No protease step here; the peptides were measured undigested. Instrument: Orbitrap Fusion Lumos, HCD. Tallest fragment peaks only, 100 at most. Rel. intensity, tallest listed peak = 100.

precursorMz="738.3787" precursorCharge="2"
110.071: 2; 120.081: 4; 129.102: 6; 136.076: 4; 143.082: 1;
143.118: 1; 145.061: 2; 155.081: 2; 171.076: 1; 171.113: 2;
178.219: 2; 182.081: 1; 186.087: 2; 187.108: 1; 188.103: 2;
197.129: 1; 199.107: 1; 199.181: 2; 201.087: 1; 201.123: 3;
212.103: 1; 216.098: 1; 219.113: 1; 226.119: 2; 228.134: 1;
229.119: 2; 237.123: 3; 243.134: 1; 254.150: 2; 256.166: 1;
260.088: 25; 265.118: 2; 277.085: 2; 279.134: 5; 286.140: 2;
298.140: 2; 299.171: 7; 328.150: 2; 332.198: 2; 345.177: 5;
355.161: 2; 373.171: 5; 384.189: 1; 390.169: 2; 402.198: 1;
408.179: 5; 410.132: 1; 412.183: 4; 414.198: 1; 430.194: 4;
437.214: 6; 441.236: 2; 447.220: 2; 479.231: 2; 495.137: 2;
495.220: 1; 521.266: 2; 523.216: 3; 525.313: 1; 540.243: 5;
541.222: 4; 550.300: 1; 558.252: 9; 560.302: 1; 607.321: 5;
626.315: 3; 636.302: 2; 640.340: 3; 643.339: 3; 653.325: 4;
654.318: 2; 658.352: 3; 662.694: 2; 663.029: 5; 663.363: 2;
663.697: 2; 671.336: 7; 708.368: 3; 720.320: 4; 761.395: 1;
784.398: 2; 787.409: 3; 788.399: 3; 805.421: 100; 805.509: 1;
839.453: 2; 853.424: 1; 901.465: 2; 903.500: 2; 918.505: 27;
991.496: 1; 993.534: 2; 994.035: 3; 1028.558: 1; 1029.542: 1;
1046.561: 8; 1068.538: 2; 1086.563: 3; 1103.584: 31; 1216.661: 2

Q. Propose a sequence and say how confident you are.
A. SGDLGQLPTGIRDF
Reliability: firm
Next best: -

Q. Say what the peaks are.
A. 120.081 (imm. F); 143.118 (LG-CO internal); 145.061 (b2); 171.113 (LG internal); 186.087 (GQ internal); 199.107 (PT internal); 201.123 (DL-CO internal); 229.119 (DL internal); 260.088 (b3); 286.140 (GDL internal); 299.171 (LGQ internal); 345.177 (a4); 355.161 (b4-H2O); 373.171 (b4); 402.198 (a5); 412.183 (b5-H2O); 414.198 (DLGQ internal); 430.194 (b5); 437.214 (y3); 525.313 (PTGIR internal); 540.243 (b6-H2O); 541.222 (b6-NH3); 550.300 (y4); 558.252 (b6); 607.321 (y5); 640.340 (PTGIRD internal); 643.339 (a7); 653.325 (b7-H2O); 671.336 (b7); 708.368 (y6); 787.409 (y7-H2O); 788.399 (y7-NH3); 805.421 (y7); 918.505 (y8); 1028.558 (y9-H2O); 1029.542 (y9-NH3); 1046.561 (y9); 1086.563 (y10-NH3); 1103.584 (y10); 1216.661 (y11)

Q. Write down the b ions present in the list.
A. b2, b3, b4, b5, b6 and b7.